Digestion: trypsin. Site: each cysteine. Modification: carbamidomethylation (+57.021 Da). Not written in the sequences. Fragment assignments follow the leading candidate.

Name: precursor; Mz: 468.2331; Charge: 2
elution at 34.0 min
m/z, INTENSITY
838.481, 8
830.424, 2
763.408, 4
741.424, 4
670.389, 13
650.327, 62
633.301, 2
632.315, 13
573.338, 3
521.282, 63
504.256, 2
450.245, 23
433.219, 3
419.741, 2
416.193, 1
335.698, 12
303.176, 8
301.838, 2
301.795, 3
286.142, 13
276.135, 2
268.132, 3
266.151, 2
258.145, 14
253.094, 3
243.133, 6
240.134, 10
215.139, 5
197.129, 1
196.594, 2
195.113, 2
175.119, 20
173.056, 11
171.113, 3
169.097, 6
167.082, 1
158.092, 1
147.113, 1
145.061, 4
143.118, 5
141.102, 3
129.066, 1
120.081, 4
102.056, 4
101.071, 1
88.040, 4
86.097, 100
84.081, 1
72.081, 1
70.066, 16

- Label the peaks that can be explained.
  175.119 (y1 +R); 303.176 (y2 +Q); 450.245 (y3 +F); 521.282 (y4 +A); 650.327 (y5 +E); 763.408 (y6 +L); 173.056 (b2 +DG); 286.142 (b3 +L); 158.092 (y1-NH3); 433.219 (y3-NH3); 504.256 (y4-NH3); 632.315 (y5-H2O); 633.301 (y5-NH3); 268.132 (b3-H2O); 88.040 (a1); 145.061 (a2); 258.145 (a3); 143.118 (int GL-CO); 171.113 (int GL); 215.139 (int LE-CO); 243.133 (int LE); 276.135 (int FQ); 86.097 (imm. L/I); 101.071 (imm. Q); 102.056 (imm. E); 120.081 (imm. F)

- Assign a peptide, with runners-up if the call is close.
    DGLEAFQR (near certain)